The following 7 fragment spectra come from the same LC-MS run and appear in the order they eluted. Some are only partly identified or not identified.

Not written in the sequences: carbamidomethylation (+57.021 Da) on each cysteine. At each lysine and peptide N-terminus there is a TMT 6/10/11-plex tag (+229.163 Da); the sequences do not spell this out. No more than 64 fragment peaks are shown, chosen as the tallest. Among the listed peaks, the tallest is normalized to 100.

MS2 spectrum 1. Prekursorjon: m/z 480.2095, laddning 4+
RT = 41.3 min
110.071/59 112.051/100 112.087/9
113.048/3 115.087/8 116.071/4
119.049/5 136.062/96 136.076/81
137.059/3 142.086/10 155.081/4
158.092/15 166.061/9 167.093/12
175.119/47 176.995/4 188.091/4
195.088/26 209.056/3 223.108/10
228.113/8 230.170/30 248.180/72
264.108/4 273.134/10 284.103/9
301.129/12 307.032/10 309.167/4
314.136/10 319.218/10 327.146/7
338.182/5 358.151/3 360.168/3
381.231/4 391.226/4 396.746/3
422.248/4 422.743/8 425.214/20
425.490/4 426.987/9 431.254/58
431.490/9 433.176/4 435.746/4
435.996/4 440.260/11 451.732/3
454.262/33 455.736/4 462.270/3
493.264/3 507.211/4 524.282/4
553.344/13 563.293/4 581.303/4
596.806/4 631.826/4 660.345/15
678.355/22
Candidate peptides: {"Y[Phospho]HGHSM[Oxidation]SDPGVSYR": 0.35, "YHGHSM[Oxidation]S[Phospho]DPGVSYR": 0.30, "YHGHS[Phospho]M[Oxidation]SDPGVSYR": 0.20}
These differ only in where the modification sits.
Ions assigned (top candidate): 136.076 = imm Y, 110.071 = imm H, 175.119 = y1, 230.170 = tag ion, 678.355 = y6, 425.214 = y3, 660.345 = y6-H2O, 158.092 = y1-NH3, 112.087 = imm R-NH3, 338.182 = y2, 524.282 = y4, 581.303 = y5, 563.293 = y5-H2O

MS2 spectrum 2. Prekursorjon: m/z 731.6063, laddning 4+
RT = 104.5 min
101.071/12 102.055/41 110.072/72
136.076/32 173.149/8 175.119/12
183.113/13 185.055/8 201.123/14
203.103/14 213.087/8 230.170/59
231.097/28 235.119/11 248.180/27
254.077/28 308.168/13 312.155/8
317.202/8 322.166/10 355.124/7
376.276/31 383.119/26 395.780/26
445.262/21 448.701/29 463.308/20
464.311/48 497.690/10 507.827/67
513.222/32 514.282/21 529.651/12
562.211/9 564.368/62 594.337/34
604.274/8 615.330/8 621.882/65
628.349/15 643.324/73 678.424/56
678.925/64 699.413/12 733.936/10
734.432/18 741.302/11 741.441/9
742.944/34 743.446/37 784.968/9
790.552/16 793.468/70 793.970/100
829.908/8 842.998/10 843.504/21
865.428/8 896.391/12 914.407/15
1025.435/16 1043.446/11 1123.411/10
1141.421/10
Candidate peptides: {"SQS[Phospho]ESS[Phospho]DEVTELDLSHGKK": 0.55, "SQS[Phospho]ES[Phospho]SDEVTELDLSHGKK": 0.40}
These differ only in where the modification sits.
Ions assigned (top candidate): 793.970 = y10²⁺ isotope, 643.324 = b4-H3PO4, 110.072 = imm H, 793.468 = y10²⁺, 507.827 = y5²⁺, 621.882 = y7²⁺, 678.925 = y8²⁺ isotope, 564.368 = y6²⁺, 230.170 = tag ion, 678.424 = y8²⁺, 464.311 = y4²⁺, 102.055 = imm E, 743.446 = y9²⁺ isotope, 742.944 = y9²⁺, 376.276 = y1, 231.097 = int(TE), 395.780 = y3²⁺, 445.262 = b2, 514.282 = b3-H3PO4, 734.432 = y9-NH3²⁺, 790.552 = y3, 201.123 = int(VT), 203.103 = int(TE-CO), 183.113 = int(VT-H2O), 101.071 = imm Q, 741.302 = b4, 733.936 = y9-H2O²⁺, 1141.421 = b8-H3PO4, 842.998 = y11²⁺, 317.202 = b1, 213.087 = int(TE-H2O)

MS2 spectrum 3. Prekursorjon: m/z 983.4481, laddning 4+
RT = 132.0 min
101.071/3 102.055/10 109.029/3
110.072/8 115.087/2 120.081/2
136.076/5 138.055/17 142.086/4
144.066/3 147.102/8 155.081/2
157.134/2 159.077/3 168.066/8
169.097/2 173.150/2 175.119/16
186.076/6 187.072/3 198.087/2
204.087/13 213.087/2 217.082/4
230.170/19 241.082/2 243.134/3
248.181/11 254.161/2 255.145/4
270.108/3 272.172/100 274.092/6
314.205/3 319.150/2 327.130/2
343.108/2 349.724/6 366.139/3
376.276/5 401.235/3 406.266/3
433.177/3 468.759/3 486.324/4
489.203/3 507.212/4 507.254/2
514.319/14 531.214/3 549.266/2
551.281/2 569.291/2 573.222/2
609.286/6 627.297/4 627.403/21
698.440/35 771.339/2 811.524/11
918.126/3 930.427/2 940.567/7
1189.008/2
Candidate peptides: {"NGILAIEGTGSDVDDDMS[Phospho]GDEKQDNESNVDPR": 0.65, "NGILAIEGTGS[Phospho]DVDDDMSGDEKQDNESNVDPR": 0.15, "NGILAIEGT[Phospho]GSDVDDDMSGDEKQDNESNVDPR": 0.10}
These differ only in where the modification sits.
Ions assigned (top candidate): 272.172 = y2, 698.440 = b5, 627.403 = b4, 230.170 = tag ion, 175.119 = y1, 514.319 = b3, 811.524 = b6, 102.055 = imm E, 940.567 = b7, 255.145 = y2-NH3, 217.082 = int(ES), 486.324 = a3, 401.235 = b2, 159.077 = int(GT), 101.071 = imm Q, 243.134 = int(IE), 187.072 = int(EG), 254.161 = y2-H2O, 930.427 = y8, 213.087 = int(DP), 1189.008 = y19-H3PO4²⁺

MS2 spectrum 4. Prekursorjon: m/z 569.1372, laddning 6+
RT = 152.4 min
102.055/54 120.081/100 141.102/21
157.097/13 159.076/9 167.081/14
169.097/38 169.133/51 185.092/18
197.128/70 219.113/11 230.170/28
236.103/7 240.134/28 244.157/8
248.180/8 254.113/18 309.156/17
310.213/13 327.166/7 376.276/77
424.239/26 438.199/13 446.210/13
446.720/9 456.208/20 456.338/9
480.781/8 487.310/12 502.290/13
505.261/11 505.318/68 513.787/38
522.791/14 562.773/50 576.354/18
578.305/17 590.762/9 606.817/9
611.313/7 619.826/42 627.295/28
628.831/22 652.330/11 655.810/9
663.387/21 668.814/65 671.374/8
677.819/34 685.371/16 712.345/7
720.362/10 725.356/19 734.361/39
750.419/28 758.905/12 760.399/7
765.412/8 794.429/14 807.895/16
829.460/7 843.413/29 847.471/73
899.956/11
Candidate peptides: {"RRGSGS[Phospho]VDETLFALPAASEPVIPSSAEK": 0.70, "RRGS[Phospho]GSVDETLFALPAASEPVIPSSAEK": 0.30}
These differ only in where the modification sits.
Ions assigned (top candidate): 120.081 = imm F, 376.276 = y1, 847.471 = y6, 197.128 = int(PV), 505.318 = y2, 668.814 = b10-H2O²⁺, 102.055 = imm E, 169.133 = int(PV-CO), 562.773 = b8²⁺, 734.361 = b11²⁺, 513.787 = b8-H3PO4²⁺, 169.097 = int(PA), 677.819 = b10²⁺, 843.413 = b13²⁺, 230.170 = tag ion, 627.295 = b9²⁺, 240.134 = int(PAA), 750.419 = y5, 424.239 = y6²⁺, 628.831 = b10-H3PO4²⁺, 141.102 = int(PA-CO), 663.387 = y4, 456.208 = int(PAASE), 725.356 = b11-H2O²⁺, 185.092 = int(PS), 576.354 = y3, 578.305 = b9-H3PO4²⁺, 685.371 = b11-H3PO4²⁺, 807.895 = b12²⁺, 794.429 = b13-H3PO4²⁺, 167.081 = int(PS-H2O), 157.097 = int(PS-CO), 310.213 = int(PVI), 758.905 = b12-H3PO4²⁺, 487.310 = y2-H2O, 505.261 = b7²⁺, 219.113 = int(FA), 899.956 = b14²⁺, 159.076 = int(AS), 446.720 = b6-H2O²⁺, 244.157 = y2-H2O²⁺, 480.781 = y7²⁺, 829.460 = y6-H2O, 327.166 = int(PAAS)

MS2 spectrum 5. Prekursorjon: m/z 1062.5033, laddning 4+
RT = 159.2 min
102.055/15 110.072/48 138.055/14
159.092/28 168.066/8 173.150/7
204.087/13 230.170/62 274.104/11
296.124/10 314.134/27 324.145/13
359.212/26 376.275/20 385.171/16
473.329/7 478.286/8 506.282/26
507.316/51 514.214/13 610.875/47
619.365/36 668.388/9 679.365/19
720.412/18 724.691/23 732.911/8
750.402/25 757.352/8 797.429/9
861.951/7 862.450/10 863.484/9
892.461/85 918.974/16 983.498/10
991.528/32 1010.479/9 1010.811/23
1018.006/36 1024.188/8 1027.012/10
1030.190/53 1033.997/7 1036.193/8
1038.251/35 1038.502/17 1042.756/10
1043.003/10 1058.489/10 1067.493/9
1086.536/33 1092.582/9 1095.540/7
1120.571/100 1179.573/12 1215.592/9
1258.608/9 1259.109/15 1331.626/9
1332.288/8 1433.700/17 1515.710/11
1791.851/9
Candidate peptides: {"EFITGDVEPTDAESAWHS[Phospho]ENEEEDKLAGDMK": 0.90, "EFITGDVEPTDAES[Phospho]AWHSENEEEDKLAGDMK": 0.05}
These differ only in where the modification sits.
Modifications: phosphorylation on S18; Mass error: +6.9 ppm
Ions assigned (top candidate): 1120.571 = b8, 892.461 = b6, 230.170 = tag ion, 507.316 = y2, 110.072 = imm H, 610.875 = y7²⁺, 619.365 = b3, 1018.006 = y14-H3PO4²⁺, 1086.536 = y15-H3PO4²⁺, 991.528 = b7, 159.092 = imm W, 314.134 = int(PTD), 506.282 = b2, 359.212 = b1, 750.402 = y5, 376.275 = y1, 679.365 = y4, 720.412 = b4, 1433.700 = b11, 918.974 = y12²⁺, 385.171 = int(PTDA), 102.055 = imm E, 1259.109 = y18-H3PO4²⁺ isotope, 324.145 = int(WH), 514.214 = int(PTDAE), 1179.573 = y16-H3PO4²⁺, 274.104 = int(TGD), 1058.489 = y14-NH3²⁺, 983.498 = y13²⁺, 862.450 = y11²⁺ isotope, 296.124 = int(PTD-H2O), 1791.851 = b15, 1092.582 = a8, 797.429 = y10²⁺, 1258.608 = y18-H3PO4²⁺, 668.388 = y8²⁺, 863.484 = y6, 757.352 = y15³⁺, 732.911 = y9²⁺, 478.286 = a2, 861.951 = y11²⁺

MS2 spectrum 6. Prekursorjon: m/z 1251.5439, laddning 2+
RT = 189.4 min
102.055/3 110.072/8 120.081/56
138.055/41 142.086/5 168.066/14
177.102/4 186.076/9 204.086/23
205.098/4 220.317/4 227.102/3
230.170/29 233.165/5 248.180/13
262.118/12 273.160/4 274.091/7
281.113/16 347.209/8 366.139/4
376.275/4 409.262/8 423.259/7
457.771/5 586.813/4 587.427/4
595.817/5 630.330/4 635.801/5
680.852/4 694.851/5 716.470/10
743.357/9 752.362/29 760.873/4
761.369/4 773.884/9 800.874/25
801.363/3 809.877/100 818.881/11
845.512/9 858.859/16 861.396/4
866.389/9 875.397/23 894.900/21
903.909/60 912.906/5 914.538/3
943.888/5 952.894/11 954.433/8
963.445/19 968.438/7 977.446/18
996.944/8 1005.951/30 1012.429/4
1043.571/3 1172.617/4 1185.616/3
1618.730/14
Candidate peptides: {"KEES[Phospho]EESEDDMGFGLFD": 0.99}
Modifications: phosphorylation on S4; Mass error: +5.3 ppm
Ions assigned: 809.877 = b10-H3PO4²⁺, 903.909 = b12-H3PO4²⁺, 120.081 = imm F, 1005.951 = b14-H3PO4²⁺, 230.170 = tag ion, 752.362 = b9-H3PO4²⁺, 875.397 = b11-H3PO4²⁺, 977.446 = b13-H3PO4²⁺, 858.859 = b10²⁺, 281.113 = y2, 262.118 = int(GFG), 952.894 = b12²⁺, 716.470 = b2, 845.512 = b3, 694.851 = b8-H3PO4²⁺, 943.888 = b12-H2O²⁺, 587.427 = b1, 1172.617 = b6-H3PO4, 205.098 = int(GF), 177.102 = int(GF-CO), 914.538 = b4-H3PO4, 102.055 = imm E, 1043.571 = b5-H3PO4

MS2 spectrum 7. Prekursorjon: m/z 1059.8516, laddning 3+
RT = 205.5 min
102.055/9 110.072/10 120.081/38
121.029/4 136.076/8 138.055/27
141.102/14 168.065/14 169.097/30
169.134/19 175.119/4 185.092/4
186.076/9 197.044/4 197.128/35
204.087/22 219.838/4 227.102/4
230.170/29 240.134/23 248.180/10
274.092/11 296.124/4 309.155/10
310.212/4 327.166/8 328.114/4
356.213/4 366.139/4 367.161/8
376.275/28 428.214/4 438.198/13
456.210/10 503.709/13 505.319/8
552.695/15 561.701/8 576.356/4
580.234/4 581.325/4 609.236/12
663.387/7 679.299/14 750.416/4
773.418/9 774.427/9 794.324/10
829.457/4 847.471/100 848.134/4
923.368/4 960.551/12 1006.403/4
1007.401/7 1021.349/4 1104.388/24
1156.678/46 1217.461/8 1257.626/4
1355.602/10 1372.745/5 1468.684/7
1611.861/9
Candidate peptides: {"GS[Phospho]GS[Phospho]VDETLFALPAASEPVIPSSAEK": 0.99}
Modifications: phosphorylation on S2 and phosphorylation on S4; Mass error: -0.2 ppm
Ions assigned: 847.471 = y6, 1156.678 = y9, 120.081 = imm F, 197.128 = int(PV), 169.097 = int(PA), 230.170 = tag ion, 376.275 = y1, 1104.388 = b8-H2O, 240.134 = int(PAA), 169.134 = int(PV-CO), 679.299 = b5-H3PO4, 141.102 = int(PA-CO), 960.551 = y7, 456.210 = int(PAASE), 794.324 = b6-H3PO4, 1355.602 = b11-H3PO4, 102.055 = imm E, 1611.861 = y14, 327.166 = int(PAAS), 1217.461 = b9-H2O, 505.319 = y2, 1468.684 = b12-H3PO4, 663.387 = y4, 1372.745 = y11, 576.356 = y3, 185.092 = int(PS), 923.368 = b7-H3PO4, 1021.349 = b7, 580.234 = b4-H3PO4, 581.325 = int(PVIPSS), 750.416 = y5, 356.213 = b2-H3PO4, 310.212 = int(PVI), 829.457 = y6-H2O, 227.102 = int(EP)

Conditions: Sample species: Mus musculus. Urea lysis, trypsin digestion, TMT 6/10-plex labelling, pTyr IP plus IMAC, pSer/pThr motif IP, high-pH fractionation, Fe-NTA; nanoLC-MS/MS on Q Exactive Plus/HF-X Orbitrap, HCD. Sample conditions: method: TMT labelled, phosphopeptide enrichment, LC-MS/MS. Protein cleavage by trypsin. Tandem mass spectra were obtained by HCD.